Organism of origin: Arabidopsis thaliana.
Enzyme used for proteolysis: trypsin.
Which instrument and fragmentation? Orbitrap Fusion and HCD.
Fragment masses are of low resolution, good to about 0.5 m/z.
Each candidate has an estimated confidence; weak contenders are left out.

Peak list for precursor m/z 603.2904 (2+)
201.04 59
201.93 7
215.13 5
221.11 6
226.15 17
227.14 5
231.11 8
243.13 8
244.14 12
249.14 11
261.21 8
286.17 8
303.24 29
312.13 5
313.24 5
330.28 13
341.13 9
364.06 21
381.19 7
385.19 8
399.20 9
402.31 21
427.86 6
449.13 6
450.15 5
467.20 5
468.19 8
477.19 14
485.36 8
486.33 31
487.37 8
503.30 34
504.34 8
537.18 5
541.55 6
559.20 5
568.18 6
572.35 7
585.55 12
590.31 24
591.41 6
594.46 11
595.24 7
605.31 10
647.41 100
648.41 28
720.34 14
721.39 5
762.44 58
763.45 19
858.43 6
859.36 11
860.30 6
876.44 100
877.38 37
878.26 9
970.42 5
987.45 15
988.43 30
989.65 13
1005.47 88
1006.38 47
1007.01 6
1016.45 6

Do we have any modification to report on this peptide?
No, none.

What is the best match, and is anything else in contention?
1) SLENDGSTVQR - 0.99

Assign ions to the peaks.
[(201.04, "b2"), (286.17, "y2-NH3"), (303.24, "y2"), (312.13, "b3-H2O"), (330.28, "b3"), (385.19, "y3-NH3"), (402.31, "y3"), (485.36, "y4-H2O"), (486.33, "y4-NH3"), (487.37, "y4-NH3 isotope"), (503.30, "y4"), (504.34, "y4 isotope"), (559.20, "b5"), (572.35, "y5-H2O"), (590.31, "y5"), (591.41, "y5 isotope"), (594.46, "p-H2O++"), (647.41, "y6"), (648.41, "y6 isotope"), (762.44, "y7"), (763.45, "y7 isotope"), (858.43, "y8-H2O"), (859.36, "y8-NH3"), (860.30, "y8-NH3 isotope"), (876.44, "y8"), (877.38, "y8 isotope"), (987.45, "y9-H2O"), (988.43, "y9-NH3"), (1005.47, "y9"), (1006.38, "y9 isotope")]

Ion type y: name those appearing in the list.
y2, y3, y4, y5, y6, y7, y8 and y9.

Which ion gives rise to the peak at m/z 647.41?
m/z 647.41, ion y6, the last 6 residues (GSTVQR), charge 1+.

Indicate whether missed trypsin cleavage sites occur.
Zero.